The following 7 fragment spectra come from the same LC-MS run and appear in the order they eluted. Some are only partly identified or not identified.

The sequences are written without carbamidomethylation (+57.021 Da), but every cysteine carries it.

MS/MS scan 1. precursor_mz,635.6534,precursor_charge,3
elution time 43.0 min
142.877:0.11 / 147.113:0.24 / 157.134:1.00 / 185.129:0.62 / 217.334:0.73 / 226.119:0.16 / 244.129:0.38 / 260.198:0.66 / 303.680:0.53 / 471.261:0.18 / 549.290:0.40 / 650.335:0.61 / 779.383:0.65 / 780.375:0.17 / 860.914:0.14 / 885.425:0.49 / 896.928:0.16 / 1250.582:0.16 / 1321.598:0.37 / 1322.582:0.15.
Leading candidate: IAGVDKADDLQETSSDIK
Estimated probability: 0.99
Mass error: +0.5 ppm | Bond coverage: 9 of 17 | Species: Streptococcus mutans | Measured neutral mass: 1903.938 Da | Stretches of unproven order: I1-A2, G3-K6, L10-Q11, S14-D16
Assigned peaks: 147.11 (y1); 157.13 (a2); 185.13 (b2); 244.13 (int. DK); 260.20 (y2); 549.29 (y5); 650.34 (y6); 779.38 (y7); 860.91 (y16(2+)); 885.43 (b9); 1250.58 (y11); 1321.60 (y12)

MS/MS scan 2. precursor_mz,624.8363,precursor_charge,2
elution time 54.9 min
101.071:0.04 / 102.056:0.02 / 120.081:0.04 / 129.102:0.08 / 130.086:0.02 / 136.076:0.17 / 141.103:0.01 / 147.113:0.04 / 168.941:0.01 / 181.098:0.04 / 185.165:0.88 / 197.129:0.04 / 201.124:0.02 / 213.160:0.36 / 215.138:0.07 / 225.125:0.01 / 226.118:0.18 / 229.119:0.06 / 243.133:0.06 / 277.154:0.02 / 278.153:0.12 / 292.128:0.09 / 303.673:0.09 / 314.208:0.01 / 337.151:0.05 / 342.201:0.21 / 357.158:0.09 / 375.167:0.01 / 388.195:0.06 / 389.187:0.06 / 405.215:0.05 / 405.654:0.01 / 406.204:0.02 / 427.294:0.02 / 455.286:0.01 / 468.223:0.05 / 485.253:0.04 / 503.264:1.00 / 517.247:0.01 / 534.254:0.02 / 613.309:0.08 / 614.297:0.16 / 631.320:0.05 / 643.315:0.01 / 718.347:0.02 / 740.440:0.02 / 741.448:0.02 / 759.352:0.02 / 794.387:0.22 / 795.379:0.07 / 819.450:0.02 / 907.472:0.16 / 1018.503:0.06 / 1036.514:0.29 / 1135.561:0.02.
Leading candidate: LVELYQPQMK
Estimated probability: 0.99
Mass error: -0.3 ppm | Bond coverage: 7 of 9 | Species: Streptococcus mutans | Measured neutral mass: 1247.658 Da | Stretches of unproven order: L1-V2, P7-Q8
Assigned peaks: 101.07 (Imm-Q); 102.06 (Imm-E); 129.10 (y1-18); 130.09 (y1-17); 136.08 (Imm-Y); 147.11 (y1); 185.17 (a2); 201.12 (int. VE-28); 213.16 (b2); 215.14 (int. EL-28); 225.13 (int. EL-18); 226.12 (int. QP); 229.12 (int. VE); 243.13 (int. EL); 277.15 (int. LY); 278.15 (y2); 292.13 (int. YQ); 314.21 (a3); 342.20 (b3); 357.16 (int. PQM); 389.19 (y3-17); 405.22 (int. LYQ); 427.29 (a4); 455.29 (b4); 485.25 (y4-18); 503.26 (y4); 534.25 (int. ELYQ); 614.30 (y5-17); 631.32 (y5); 794.39 (y6); 907.47 (y7); 1018.50 (y8-18); 1036.51 (y8)

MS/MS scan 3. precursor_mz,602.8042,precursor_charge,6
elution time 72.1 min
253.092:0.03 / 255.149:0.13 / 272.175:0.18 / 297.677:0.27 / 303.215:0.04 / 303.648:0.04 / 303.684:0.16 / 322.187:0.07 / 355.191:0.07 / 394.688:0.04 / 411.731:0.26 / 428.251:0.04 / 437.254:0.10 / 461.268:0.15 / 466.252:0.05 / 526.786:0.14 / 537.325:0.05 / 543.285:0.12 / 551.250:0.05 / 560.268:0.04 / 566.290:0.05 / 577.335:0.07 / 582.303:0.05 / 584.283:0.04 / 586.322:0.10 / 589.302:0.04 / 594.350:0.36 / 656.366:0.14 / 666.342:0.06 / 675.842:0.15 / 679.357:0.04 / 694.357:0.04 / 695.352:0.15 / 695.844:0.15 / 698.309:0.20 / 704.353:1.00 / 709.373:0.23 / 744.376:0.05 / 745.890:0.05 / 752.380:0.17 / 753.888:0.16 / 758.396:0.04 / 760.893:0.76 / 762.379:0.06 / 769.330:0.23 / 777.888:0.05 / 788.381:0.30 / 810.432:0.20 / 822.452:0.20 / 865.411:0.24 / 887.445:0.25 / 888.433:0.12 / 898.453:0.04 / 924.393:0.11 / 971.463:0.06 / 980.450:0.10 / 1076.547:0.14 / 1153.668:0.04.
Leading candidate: ALHDNFSIKEGLM[+15.9949]TTIHAYTGDQMVLDGPHRK
Estimated probability: 0.75
Could also be: ALHDNFSIKEGLMTTIHAYTGDQM[+15.9949]VLDGPHRK (0.15)
The peaks do not settle the modification site.
Species: Streptococcus mutans | Measured neutral mass: 3610.782 Da
Assigned peaks for the leading candidate: 297.68 (y5(2+)); 303.22 (y2); 322.19 (b3); 355.19 (y6(2+)); 411.73 (y7(2+)); 428.25 (int. IKEG); 461.27 (y8(2+)); 526.79 (y9(2+)); 537.33 (y4); 551.25 (b5); 582.30 (y10-17(2+)); 594.35 (y5); 709.37 (y6); 822.45 (y7); 898.45 (b8)

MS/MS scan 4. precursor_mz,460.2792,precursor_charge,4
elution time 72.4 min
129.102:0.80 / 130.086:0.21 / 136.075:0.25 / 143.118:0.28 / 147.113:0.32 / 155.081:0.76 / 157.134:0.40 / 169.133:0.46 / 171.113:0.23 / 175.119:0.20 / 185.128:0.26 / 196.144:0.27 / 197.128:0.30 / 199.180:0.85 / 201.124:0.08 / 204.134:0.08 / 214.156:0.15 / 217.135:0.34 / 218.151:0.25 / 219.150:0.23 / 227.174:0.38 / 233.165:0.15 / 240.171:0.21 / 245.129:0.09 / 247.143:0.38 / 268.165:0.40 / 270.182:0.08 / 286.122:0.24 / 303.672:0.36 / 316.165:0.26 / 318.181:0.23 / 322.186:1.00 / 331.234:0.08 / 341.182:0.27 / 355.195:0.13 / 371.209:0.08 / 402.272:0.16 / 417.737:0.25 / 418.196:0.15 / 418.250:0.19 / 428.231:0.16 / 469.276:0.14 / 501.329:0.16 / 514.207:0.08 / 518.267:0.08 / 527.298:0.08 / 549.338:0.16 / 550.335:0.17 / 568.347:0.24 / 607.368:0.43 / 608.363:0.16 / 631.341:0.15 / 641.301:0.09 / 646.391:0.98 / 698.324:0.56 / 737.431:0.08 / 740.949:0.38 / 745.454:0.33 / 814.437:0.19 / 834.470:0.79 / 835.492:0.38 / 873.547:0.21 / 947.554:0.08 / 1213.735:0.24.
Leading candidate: IIMPGIPDKKVPFALAK
Estimated probability: 0.99
Mass error: -1.2 ppm | Bond coverage: 12 of 16 | Species: Streptococcus mutans | Measured neutral mass: 1837.088 Da | Stretches of unproven order: P4-I6, P7-D8
Assigned peaks: 129.10 (y1-18); 130.09 (y1-17); 147.11 (y1); 199.18 (a2); 201.12 (y2-17); 218.15 (y2); 227.17 (b2); 268.17 (int. PGI); 286.12 (int. MPG); 316.17 (int. PFA); 331.23 (y3); 341.18 (int. PDK); 402.27 (y4); 469.28 (int. PDKK); 501.33 (y9(2+)); 549.34 (y5); 550.34 (y10-17(2+)); 568.35 (int. PDKKV); 607.37 (y11(2+)); 646.39 (y6); 740.95 (y14(2+)); 745.45 (y7); 873.55 (y8); 947.55 (b9-18); 1213.74 (y11)

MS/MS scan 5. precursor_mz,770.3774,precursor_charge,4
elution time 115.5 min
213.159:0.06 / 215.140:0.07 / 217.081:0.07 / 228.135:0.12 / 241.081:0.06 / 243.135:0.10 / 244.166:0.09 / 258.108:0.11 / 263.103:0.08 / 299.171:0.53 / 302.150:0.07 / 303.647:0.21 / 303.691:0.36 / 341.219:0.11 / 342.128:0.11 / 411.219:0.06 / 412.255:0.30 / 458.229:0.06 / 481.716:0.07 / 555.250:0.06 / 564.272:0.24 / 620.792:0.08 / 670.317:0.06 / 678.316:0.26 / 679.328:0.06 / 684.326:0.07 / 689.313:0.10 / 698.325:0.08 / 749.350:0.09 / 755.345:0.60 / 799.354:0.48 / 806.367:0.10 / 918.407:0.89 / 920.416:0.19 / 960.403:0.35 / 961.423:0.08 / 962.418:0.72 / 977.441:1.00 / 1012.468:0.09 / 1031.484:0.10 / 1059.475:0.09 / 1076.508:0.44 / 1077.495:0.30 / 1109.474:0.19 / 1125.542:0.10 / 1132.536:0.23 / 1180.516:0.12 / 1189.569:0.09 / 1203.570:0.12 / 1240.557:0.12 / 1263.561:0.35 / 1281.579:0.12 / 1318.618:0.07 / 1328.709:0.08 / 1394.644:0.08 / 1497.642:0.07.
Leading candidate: ANIIIEETINGVDSYQELVGNQNSSQSR
Estimated probability: 0.90
Mass error: -3.1 ppm | Bond coverage: 9 of 27 | Species: Streptococcus mutans | Measured neutral mass: 3077.480 Da | Stretches of unproven order: A1-I3, I5-Q16, E17-L18, S24-R28
Assigned peaks: 299.17 (b3); 341.22 (int. NII); 412.26 (b4); 564.27 (y5); 678.32 (y6); 806.37 (y7); 920.42 (y8); 960.40 (y9-17); 977.44 (y9); 1059.48 (y10-17); 1076.51 (y10); 1318.62 (y12)
Probable second peptide in the scan: RAETPEDYFATLYGFNFDR [z=3] - 684.33 (b6); 698.33 (y5); 755.35 (y6); 799.35 (b7); 918.41 (y7); 962.42 (b8); 1132.54 (y9); 1180.52 (b10); 1203.57 (y10); 1281.58 (b11)

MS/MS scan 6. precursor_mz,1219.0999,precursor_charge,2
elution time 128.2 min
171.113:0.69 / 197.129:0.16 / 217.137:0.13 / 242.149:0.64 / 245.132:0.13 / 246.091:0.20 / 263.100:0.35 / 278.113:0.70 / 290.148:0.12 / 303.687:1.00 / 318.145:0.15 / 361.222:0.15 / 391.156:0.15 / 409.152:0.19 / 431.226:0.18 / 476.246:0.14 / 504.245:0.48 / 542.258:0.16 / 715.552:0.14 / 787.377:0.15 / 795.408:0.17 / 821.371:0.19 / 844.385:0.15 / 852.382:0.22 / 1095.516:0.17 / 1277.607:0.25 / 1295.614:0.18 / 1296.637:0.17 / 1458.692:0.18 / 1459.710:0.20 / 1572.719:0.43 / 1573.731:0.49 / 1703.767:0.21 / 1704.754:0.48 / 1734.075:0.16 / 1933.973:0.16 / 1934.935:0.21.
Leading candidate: LGAFDPGYINLHGNESLYNMLV
Estimated probability: 0.60
Measured neutral mass: 2436.185 Da
Assigned peaks: 171.11 (b2); 242.15 (b3); 318.15 (int. PGY); 409.15 (int. YNM); 431.23 (int. PGYI); 476.25 (y4); 504.25 (b5); 821.37 (b8); 1095.52 (b20-17(2+)); 1933.97 (y17)

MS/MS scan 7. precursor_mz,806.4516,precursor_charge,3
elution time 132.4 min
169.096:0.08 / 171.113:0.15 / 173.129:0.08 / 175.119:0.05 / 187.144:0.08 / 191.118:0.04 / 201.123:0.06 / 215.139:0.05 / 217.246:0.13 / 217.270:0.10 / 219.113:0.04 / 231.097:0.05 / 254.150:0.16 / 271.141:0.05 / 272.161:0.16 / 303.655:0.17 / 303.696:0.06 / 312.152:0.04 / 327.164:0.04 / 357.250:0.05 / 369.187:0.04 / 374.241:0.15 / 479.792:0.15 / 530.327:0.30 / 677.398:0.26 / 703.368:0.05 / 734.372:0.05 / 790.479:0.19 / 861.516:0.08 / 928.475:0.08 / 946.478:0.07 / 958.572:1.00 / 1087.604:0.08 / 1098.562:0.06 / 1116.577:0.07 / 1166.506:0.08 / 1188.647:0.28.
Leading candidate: GLSSSSGVSALLGITEPALFGVNLK
Estimated probability: 0.90
Mass error: +4.8 ppm | Bond coverage: 11 of 24 | Species: Streptococcus mutans | Measured neutral mass: 2416.333 Da | Stretches of unproven order: G1-L2, S3-L11, L12-G13, G21-V22, N23-K25
Assigned peaks: 169.10 (int. PA); 171.11 (b2); 173.13 (int. LS-28); 187.14 (int. IT-28); 201.12 (int. LS); 215.14 (int. IT); 231.10 (int. TE); 254.15 (int. SAL-18); 271.14 (int. GVN); 272.16 (int. SAL); 327.16 (b4-18); 374.24 (y3); 479.79 (y9(2+)); 530.33 (y5); 677.40 (y6); 790.48 (y7); 861.52 (y8); 928.48 (b11-18); 946.48 (b11); 958.57 (y9); 1087.60 (y10); 1098.56 (b13-18); 1116.58 (b13); 1188.65 (y11)

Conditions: The sample analysed here came from Streptococcus mutans serotype C. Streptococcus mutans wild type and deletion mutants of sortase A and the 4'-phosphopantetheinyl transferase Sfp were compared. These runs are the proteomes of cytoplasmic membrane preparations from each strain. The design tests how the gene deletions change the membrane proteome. Sample conditions: material: cytoplasmic membrane; medium: Terleckyj defined medium; genotype: wild type. Digested with trypsin. MS/MS acquired on Q Exactive HF.